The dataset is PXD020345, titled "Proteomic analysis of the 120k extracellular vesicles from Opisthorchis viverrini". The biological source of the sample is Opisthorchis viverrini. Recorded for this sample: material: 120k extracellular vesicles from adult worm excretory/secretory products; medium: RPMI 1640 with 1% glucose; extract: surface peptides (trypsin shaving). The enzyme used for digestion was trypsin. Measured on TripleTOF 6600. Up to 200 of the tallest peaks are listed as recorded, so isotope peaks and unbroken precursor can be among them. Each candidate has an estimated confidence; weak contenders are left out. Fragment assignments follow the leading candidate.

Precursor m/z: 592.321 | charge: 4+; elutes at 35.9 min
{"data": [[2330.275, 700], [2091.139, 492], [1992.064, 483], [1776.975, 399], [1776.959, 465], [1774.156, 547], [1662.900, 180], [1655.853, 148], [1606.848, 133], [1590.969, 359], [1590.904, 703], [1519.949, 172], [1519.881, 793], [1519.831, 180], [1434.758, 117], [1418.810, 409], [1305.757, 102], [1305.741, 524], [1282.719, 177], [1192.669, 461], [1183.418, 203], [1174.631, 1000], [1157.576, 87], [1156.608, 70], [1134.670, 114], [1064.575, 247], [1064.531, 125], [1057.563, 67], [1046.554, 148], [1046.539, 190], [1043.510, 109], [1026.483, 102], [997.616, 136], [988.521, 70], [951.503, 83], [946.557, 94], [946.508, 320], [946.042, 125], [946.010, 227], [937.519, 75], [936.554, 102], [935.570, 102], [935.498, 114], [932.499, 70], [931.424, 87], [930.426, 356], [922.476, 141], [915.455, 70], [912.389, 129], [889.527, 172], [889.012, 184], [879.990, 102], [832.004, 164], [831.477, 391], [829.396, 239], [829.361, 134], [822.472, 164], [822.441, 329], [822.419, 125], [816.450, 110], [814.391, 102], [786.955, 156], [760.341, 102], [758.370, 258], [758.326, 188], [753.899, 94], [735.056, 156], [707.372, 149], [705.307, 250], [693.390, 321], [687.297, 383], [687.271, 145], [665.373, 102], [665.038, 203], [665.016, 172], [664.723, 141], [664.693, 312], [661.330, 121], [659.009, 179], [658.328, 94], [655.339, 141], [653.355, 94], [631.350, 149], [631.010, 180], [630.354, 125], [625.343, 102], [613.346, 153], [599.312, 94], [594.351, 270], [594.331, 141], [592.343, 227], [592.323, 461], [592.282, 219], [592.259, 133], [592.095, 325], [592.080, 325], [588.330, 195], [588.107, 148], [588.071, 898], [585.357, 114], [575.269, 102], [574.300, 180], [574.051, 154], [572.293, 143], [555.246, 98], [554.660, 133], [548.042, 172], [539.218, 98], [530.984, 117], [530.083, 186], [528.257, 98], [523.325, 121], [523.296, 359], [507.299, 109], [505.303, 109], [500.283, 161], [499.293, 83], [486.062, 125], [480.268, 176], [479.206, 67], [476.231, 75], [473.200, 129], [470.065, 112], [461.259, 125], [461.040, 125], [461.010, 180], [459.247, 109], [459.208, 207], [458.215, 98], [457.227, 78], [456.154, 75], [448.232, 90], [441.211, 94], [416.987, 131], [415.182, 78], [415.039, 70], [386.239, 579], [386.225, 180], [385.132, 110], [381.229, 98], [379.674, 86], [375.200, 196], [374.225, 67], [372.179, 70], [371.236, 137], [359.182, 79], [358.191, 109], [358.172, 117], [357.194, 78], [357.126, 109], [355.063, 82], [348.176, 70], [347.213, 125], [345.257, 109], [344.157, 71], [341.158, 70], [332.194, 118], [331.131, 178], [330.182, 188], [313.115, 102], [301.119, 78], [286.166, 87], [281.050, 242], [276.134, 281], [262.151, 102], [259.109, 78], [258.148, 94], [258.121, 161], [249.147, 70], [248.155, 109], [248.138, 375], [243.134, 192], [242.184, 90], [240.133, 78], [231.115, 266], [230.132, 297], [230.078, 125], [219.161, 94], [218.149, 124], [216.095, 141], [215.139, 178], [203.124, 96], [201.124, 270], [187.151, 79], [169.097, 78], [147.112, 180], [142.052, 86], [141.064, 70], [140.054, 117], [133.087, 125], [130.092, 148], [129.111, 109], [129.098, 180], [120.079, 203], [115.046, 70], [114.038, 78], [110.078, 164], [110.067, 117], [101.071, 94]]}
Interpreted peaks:
* 1174.631 = y11-18
* 588.071 = p-17^4+
* 1519.881 = y14
* 1590.904 = y15
* 386.239 = y4
* 1305.741 = y12
* 2091.139 = y20
* 1992.064 = y19
* 1192.669 = y11
* 592.323 = p^4+
* 1418.810 = y13
* 1776.975 = y17
* 831.477 = y16^2+
* 687.297 = b6-18
* 248.138 = a2
* 523.296 = y5
* 930.426 = b9-18
* 822.441 = y8
* 693.390 = y7
* 946.508 = y18^2+ isotope
* 664.693 = y19^3+
* 276.134 = b2
* 201.124 = y2-17
* 705.307 = b6
* 1064.575 = y10
* 946.010 = y18^2+
* 120.079 = immonium F
* 375.200 = b3
* 588.330 = y11-17^2+
* 243.134 = internal EL
* 147.112 = y1
* 631.010 = y18^3+
* 215.139 = internal TI
* 822.472 = y16-18^2+
* 258.121 = b2-18
* 786.955 = y15-18^2+
* 707.372 = b13-18^2+
* 1046.554 = y10-18
* 1655.853 = b15-18
* 216.095 = internal TN
* 922.476 = b17^2+
* 594.331 = y6
* 554.660 = y16^3+
* 230.078 = internal ND
* 347.213 = a3
* 218.149 = y2
* 358.172 = b3-17
* 530.984 = y15^3+
* 507.299 = y14^3+
* 1043.510 = b10-18
* 262.151 = y5^2+
* 879.990 = y17-18^2+
* 101.071 = a1
* 242.184 = internal LK
* 931.424 = b9-18 isotope
* 1157.576 = b11-17
* 169.097 = internal PA
* 240.133 = internal PAA
* 259.109 = b2-17
* 357.194 = b3-18
* 1156.608 = b11-18
Interpretation: QFVTNDAATILKELEVAHPAAK
Probability correct: 0.99
PTMs: none; Elemental formula: C106H172N28O33; Calculated monoisotopic mass: 2365.2642 Da; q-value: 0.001; Protein: Uncharacterized protein (X801_02158, A0A1S8X5H4); Position in protein: 63-84; Precursor neutral mass: 2365.255 Da; Order not fixed by the main ion series: Q1-F2, E13-L14, P19-A20